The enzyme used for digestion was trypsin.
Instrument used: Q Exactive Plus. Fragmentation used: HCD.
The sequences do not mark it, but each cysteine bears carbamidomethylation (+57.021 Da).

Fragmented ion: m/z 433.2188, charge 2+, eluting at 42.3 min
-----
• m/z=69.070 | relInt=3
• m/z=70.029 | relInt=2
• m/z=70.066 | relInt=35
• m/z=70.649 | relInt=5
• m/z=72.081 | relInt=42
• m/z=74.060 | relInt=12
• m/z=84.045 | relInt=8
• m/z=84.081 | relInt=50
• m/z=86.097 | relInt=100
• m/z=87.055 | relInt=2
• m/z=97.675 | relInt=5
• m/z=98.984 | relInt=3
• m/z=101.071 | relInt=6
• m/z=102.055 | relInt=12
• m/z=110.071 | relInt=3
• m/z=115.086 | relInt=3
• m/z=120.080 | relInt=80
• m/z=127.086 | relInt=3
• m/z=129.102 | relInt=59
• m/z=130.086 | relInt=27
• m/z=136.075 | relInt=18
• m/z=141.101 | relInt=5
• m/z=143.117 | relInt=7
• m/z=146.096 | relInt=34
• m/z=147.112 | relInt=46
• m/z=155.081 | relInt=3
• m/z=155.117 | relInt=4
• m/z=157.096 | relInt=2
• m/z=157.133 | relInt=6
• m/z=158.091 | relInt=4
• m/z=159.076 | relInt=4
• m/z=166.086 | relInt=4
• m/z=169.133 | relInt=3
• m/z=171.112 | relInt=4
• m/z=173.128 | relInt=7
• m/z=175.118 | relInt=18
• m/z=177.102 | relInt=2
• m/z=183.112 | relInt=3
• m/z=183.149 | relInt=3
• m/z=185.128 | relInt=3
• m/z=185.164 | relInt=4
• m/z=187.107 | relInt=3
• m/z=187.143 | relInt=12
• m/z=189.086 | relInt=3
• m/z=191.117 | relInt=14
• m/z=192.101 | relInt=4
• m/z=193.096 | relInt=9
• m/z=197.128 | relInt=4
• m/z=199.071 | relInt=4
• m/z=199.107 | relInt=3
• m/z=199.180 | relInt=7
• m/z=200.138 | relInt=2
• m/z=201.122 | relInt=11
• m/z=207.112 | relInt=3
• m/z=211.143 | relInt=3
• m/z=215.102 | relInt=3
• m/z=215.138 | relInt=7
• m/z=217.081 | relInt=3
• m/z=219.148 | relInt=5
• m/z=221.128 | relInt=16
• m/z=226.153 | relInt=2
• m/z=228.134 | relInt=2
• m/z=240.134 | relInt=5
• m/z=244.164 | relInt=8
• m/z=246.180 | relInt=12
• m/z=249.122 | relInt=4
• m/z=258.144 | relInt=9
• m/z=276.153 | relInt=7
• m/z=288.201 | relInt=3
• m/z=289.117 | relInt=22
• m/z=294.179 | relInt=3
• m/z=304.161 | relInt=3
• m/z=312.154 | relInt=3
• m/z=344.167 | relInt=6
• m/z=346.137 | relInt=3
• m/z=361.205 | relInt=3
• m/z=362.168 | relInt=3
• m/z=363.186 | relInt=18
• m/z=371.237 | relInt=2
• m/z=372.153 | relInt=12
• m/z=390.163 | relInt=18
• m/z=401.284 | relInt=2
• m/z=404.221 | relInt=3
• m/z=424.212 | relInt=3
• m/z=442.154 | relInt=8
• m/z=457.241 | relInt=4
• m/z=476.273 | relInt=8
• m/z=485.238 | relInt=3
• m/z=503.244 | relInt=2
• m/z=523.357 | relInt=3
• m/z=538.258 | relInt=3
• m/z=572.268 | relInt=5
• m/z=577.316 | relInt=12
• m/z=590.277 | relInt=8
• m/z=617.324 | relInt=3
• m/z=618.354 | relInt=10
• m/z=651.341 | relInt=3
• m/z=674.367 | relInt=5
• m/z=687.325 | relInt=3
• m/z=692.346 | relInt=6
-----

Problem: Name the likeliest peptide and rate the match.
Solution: [+26.0157]-FDTISEK 0.90

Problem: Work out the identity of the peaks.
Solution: 74.060 [Imm-T], 84.045 [Imm-E-H2O], 84.081 [Imm-K-NH3], 86.097 [Imm-L/I], 102.055 [Imm-E], 120.080 [Imm-F], 129.102 [y1-H2O], 130.086 [y1-NH3], 146.096 [a1], 147.112 [y1], 173.128 [IS-CO internal], 183.112 [IS-H2O internal], 187.143 [TI-CO internal], 189.086 [DT-CO internal], 197.128 [TI-H2O internal], 199.071 [DT-H2O internal], 201.122 [IS internal], 215.138 [TI internal], 217.081 [DT internal], 258.144 [y2-H2O], 276.153 [y2], 289.117 [b2], 362.168 [a3], 363.186 [y3], 372.153 [b3-H2O], 390.163 [b3], 424.212 [prec-H2O++], 476.273 [y4], 485.238 [b4-H2O], 503.244 [b4], 572.268 [b5-H2O], 577.316 [y5], 590.277 [b5], 692.346 [y6]

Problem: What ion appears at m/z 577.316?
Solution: Peak m/z 577.316 -> y5: the last 5 residues (TISEK), charge 1+.